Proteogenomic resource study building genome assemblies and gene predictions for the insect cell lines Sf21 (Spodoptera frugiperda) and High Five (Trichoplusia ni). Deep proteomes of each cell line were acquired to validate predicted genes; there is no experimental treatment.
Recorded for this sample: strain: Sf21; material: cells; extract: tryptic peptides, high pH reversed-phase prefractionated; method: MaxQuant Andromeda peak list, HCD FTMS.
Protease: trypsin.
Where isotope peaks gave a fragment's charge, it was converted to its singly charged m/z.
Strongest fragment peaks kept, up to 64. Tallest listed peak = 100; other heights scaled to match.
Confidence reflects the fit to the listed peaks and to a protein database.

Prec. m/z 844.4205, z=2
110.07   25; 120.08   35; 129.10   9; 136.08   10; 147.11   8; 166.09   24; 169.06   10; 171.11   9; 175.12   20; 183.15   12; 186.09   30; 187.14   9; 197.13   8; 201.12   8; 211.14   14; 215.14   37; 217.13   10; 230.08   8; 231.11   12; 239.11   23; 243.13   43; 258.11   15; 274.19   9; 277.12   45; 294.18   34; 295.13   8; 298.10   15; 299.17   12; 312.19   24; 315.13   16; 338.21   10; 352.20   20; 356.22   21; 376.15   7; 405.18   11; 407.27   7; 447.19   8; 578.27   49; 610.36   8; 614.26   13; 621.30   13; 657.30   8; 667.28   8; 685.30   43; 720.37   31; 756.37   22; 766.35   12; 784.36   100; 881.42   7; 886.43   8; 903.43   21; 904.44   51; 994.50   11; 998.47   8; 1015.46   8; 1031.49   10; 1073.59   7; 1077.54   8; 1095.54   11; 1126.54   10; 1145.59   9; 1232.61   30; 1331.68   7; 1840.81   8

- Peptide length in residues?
  15 residues.

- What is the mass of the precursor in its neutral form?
  Computed: 1686.826 Da. Method: (m/z − 1.00728) × 2.

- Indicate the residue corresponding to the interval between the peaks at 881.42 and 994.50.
  Gap: 113.08 | Match: leucine or isoleucine (L/I) | Residue mass: 113.08

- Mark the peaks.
  166.09 -> y(1), 295.13 -> y(2), 239.11 -> b(2), 352.20 -> b(3), 614.26 -> b(5), 685.30 -> b(6), 784.36 -> b(7), 881.42 -> b(8), 994.50 -> b(9), 1095.54 -> b(10), 277.12 -> y(2)-H2O, 405.18 -> y(3)-H2O, 621.30 -> b(6)-CH4SO, 667.28 -> b(6)-H2O, 720.37 -> b(7)-CH4SO, 766.35 -> b(7)-H2O, 1077.54 -> b(10)-H2O, 657.30 -> a(6), 756.37 -> a(7), 294.18 -> int PLT-H2O, 299.17 -> int LGQ, 312.19 -> int PLT, 315.13 -> int GQE, 376.15 -> int LM[+15.9949]D, 447.19 -> int LM[+15.9949]DA, 610.36 -> int PLTLGQ, 110.07 -> Imm-H, 120.08 -> Imm-F

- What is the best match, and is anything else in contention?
  THLM[+15.9949]DAVPLTLGQEF 0.99